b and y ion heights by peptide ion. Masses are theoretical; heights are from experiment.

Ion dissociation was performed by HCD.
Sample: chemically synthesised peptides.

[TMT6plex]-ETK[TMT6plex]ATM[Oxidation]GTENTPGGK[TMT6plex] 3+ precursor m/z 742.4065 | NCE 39
587.3714; 100 y4 | 294.1894; 20 y4^2 | 490.3187; 19 y3 | 495.3052; 15 b5^2 | 769.4003; 13 b10^2 | 688.4191; 11 y5
802.4620; 10 y6 | 433.2972; 8 y2 | 712.3788; 8 b9^2 | 359.2128; 7 b1 | 409.2628; 7 b3^2 | 647.8575; 6 b8^2
376.2757; 5 y1 | 444.7814; 5 b4^2 | 819.9241; 5 b11^2 | 568.8229; 4 b6^2 | 931.5046; 4 y7 | 1089.5737; 4 y9
460.2605; 3 b2 | 888.5555; 3 b4 | 344.7132; 2 y5^2 | 925.4719; 2 b14^2

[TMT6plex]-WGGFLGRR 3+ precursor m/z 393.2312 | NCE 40
175.1190; 100 y1 | 530.2924; 99 b3 | 473.2710; 46 b2 | 677.3608; 19 b4 | 381.7221; 17 y7^2 | 388.2415; 17 y3
416.2495; 17 b1 | 762.4370; 14 y7 | 251.1664; 7 y4^2 | 353.2114; 5 y6^2 | 194.6244; 4 y3^2 | 501.3256; 4 y4
324.7007; 3 y5^2 | 331.2201; 2 y2 | 705.4155; 2 y6 | 166.1137; 1 y2^2 | 790.4449; 1 b5

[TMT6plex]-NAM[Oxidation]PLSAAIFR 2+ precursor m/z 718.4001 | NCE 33
175.1190; 100 y1 | 344.2131; 83 b1 | 415.2502; 78 b2 | 874.5145; 76 y8 | 562.2856; 37 b3 | 322.1874; 15 y2
664.3777; 15 y6 | 1001.5287; 13 b8 | 577.3456; 11 y5 | 777.4617; 7 y7 | 435.2714; 6 y3 | 930.4916; 6 b7
506.3085; 5 y4 | 772.4225; 5 b5 | 1021.5499; 4 y9 | 1114.6128; 4 b9 | 1261.6812; 4 b10 | 437.7609; 3 y8^2

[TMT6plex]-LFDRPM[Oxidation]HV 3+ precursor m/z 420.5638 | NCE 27
571.8026; 100 b7^2 | 503.2731; 54 b6^2 | 118.0863; 52 y1 | 381.2290; 33 b4^2 | 328.1709; 19 y5^2 | 605.3496; 19 b3
255.1452; 18 y2 | 343.2543; 13 b1 | 429.7554; 8 b5^2 | 490.3227; 8 b2 | 499.2333; 7 y4 | 250.1203; 5 y4^2
402.1806; 2 y3 | 459.2185; 2 y7^2 | 917.4298; 1 y7 | 1005.5389; 1 b6

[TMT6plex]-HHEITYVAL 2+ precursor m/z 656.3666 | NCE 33
424.2348; 100 b5^2 | 505.7665; 64 b6^2 | 373.7110; 47 b4^2 | 555.3007; 25 b7^2 | 633.3306; 19 b3 | 746.4147; 17 b4
847.4623; 15 b5 | 203.1390; 12 y2 | 504.2880; 12 b2 | 1010.5257; 12 b6 | 367.2291; 10 b1 | 590.8193; 10 b8^2
132.1019; 5 y1 | 1109.5941; 5 b7

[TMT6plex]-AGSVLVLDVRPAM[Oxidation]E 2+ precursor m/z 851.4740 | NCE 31
718.3552; 100 y6 | 984.5927; 96 b8 | 301.2073; 27 b1 | 620.3848; 22 b10^2 | 756.4817; 22 b6 | 544.3292; 20 b4
657.4133; 20 b5 | 463.1857; 13 y4 | 445.2608; 11 b3 | 869.5658; 8 b7 | 358.2288; 6 b2 | 777.9474; 6 b13^2
704.4297; 4 b12^2 | 946.4662; 4 y8 | 1083.6611; 4 b9 | 1158.6188; 4 y10 | 295.0958; 3 y2 | 619.2868; 3 y5
1045.5347; 3 y9 | 1401.7406; 3 y13

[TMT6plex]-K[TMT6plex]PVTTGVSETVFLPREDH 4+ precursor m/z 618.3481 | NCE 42
521.8367; 100 b6^2 | 571.3709; 45 b7^2 | 614.8869; 39 b8^2 | 653.3002; 27 y5 | 156.0768; 24 y1 | 493.3260; 23 b5^2
679.4082; 22 b9^2 | 587.4281; 20 b1 | 442.8021; 19 b4^2 | 913.4526; 16 y7 | 392.2783; 14 b3^2 | 294.2177; 12 b1^2
729.9321; 9 b10^2 | 766.3842; 9 y6 | 327.1537; 6 y5^2 | 271.1037; 5 y2 | 1042.6661; 5 b6 | 400.1463; 3 y3
783.5493; 3 b3 | 884.5970; 3 b4 | 1012.5211; 3 y8 | 342.7441; 2 b2^2 | 1141.7345; 2 b7 | 338.1785; 1 y8^3
383.6957; 1 y6^2 | 457.2299; 1 y7^2 | 684.4809; 1 b2 | 985.6447; 1 b5

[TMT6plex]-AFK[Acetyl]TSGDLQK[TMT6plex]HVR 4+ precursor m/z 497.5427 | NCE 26
634.8672; 100 y9^2 | 591.3513; 73 y8^2 | 685.3911; 68 y10^2 | 309.6943; 26 b3^2 | 360.2181; 25 b4^2 | 618.3813; 22 b3
423.5806; 21 y9^3 | 505.3271; 20 y6^2 | 562.8405; 14 y7^2 | 457.2632; 12 y10^3 | 337.2205; 11 y6^3 | 448.2757; 8 b2
448.7850; 7 y5^2 | 719.4290; 7 b4 | 175.1190; 4 y1 | 301.2073; 3 b1 | 384.7557; 3 y4^2 | 394.5699; 3 y8^3
513.9650; 3 y11^3 | 274.1874; 2 y2 | 403.7341; 2 b5^2 | 411.2463; 2 y3 | 571.9944; 2 b11^3 | 206.1268; 1 y3^2
432.2448; 1 b6^2 | 562.9878; 1 y12^3 | 605.0173; 1 b12^3 | 978.5094; 1 b7

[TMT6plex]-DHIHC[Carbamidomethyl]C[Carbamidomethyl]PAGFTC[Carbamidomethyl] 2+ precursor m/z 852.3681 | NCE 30
526.7338; 100 b6^2 | 639.2895; 81 b9^2 | 610.7787; 75 b8^2 | 595.3401; 44 b3 | 712.8237; 43 b10^2 | 732.3990; 40 b4
345.1971; 39 b1 | 652.2759; 37 y6 | 482.2561; 31 b2 | 179.0485; 29 y1 | 763.3475; 24 b11^2 | 280.0962; 23 y2
1052.4603; 22 b6 | 892.4297; 20 b5 | 1109.3961; 16 y9 | 575.2602; 15 b7^2 | 812.3066; 8 y7 | 1220.5502; 5 b8